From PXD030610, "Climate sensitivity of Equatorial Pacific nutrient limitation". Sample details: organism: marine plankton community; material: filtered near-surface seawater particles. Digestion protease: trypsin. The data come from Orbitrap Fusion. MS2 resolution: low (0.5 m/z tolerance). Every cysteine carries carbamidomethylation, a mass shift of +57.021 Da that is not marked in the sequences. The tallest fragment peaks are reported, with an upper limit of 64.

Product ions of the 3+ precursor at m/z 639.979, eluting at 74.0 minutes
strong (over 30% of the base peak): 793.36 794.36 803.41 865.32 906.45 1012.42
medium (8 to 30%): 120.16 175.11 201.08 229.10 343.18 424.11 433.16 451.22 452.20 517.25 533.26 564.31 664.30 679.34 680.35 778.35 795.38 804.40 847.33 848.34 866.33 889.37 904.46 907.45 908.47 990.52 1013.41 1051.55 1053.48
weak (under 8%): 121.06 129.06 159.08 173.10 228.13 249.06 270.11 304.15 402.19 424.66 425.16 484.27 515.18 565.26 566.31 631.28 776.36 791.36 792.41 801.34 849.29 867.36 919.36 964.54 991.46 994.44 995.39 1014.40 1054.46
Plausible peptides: {"KGM(+15.99)SIMNSFINDIFER": "90%", "KGMSIM(+15.99)NSFINDIFER": "10%"}
Modified residues: oxidation on M3
Share of listed intensity explained: 69%
Backbone bonds with an ion: 11 of 15
Marked peaks under the best match: immonium F 120.16, y1 175.11, y2 304.15, b4-H2O 402.19, b8-H2O++ 424.11, b8++ or y3-H2O 433.16, y3 451.22, y3 13C 452.20, b5-H2O 515.18, b5 533.26, y4 564.31, y4 13C 565.26, b6 664.30, y5 679.34, y5 13C 680.35, y6-NH3 776.36, b7 778.35, y6 793.36, y6 13C 794.36, b8-H2O 847.33, b8 865.32, b8 13C 866.33, y7-NH3 889.37, y7 906.45, y7 13C 907.45, b9-H2O 994.44, b9-NH3 995.39, b9 1012.42, b9 13C 1013.41, y8 1053.48, y8 13C 1054.46